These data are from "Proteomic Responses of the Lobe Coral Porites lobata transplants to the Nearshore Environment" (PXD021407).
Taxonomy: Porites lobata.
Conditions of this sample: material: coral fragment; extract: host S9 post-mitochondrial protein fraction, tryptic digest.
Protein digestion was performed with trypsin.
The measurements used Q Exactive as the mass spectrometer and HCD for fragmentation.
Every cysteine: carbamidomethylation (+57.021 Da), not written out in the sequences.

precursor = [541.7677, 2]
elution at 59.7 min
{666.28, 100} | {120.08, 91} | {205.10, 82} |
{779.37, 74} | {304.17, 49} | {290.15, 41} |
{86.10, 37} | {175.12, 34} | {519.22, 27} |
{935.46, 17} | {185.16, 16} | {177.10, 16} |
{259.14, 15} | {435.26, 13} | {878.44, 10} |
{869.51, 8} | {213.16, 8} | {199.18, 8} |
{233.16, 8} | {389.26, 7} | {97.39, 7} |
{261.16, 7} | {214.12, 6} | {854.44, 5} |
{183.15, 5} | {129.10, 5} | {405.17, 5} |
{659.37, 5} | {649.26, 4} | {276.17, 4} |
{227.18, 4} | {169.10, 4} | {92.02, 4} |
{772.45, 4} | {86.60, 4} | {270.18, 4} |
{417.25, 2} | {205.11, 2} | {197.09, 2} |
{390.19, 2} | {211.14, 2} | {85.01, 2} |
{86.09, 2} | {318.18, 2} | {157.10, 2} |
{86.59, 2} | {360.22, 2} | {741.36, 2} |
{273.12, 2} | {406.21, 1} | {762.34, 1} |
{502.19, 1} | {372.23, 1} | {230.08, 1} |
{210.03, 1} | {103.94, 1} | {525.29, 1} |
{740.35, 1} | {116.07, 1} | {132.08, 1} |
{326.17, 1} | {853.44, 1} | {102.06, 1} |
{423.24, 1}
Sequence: FGVLFNDDR, probability 0.99
Modifications: none; Mass error: +1.5 ppm; Matched intensity: 84%; Taxon: Porites lobata
Fragment matches:
{666.28, 100} y5 | {120.08, 91} imm(F) | {205.10, 82} b2 |
{779.37, 74} y6 | {304.17, 49} b3 | {290.15, 41} y2 |
{86.10, 37} imm(L/I) | {175.12, 34} y1 | {519.22, 27} y4 |
{935.46, 17} y8 | {185.16, 16} VL-28 internal | {177.10, 16} a2 |
{259.14, 15} none | {435.26, 13} none | {878.44, 10} y7 |
{869.51, 8} none | {213.16, 8} VL internal | {199.18, 8} none |
{233.16, 8} LF-28 internal | {389.26, 7} a4 | {97.39, 7} none |
{261.16, 7} LF internal | {214.12, 6} none | {854.44, 5} none |
{183.15, 5} none | {129.10, 5} GV-28 internal | {405.17, 5} y3 |
{659.37, 5} none | {649.26, 4} y5-17 | {276.17, 4} a3 |
{227.18, 4} none | {169.10, 4} none | {92.02, 4} none |
{772.45, 4} none | {86.60, 4} none | {270.18, 4} GVL internal |
{417.25, 2} b4 | {205.11, 2} none | {197.09, 2} none |
{390.19, 2} y6(2+) | {211.14, 2} none | {85.01, 2} none |
{86.09, 2} none | {318.18, 2} none | {157.10, 2} GV internal |
{86.59, 2} none | {360.22, 2} none | {741.36, 2} none |
{273.12, 2} y2-17 | {406.21, 1} none | {762.34, 1} y6-17 |
{502.19, 1} y4-17 | {372.23, 1} none | {230.08, 1} ND internal |
{210.03, 1} none | {103.94, 1} none | {525.29, 1} none |
{740.35, 1} none | {116.07, 1} none | {132.08, 1} none |
{326.17, 1} none | {853.44, 1} none | {102.06, 1} none |
{423.24, 1} none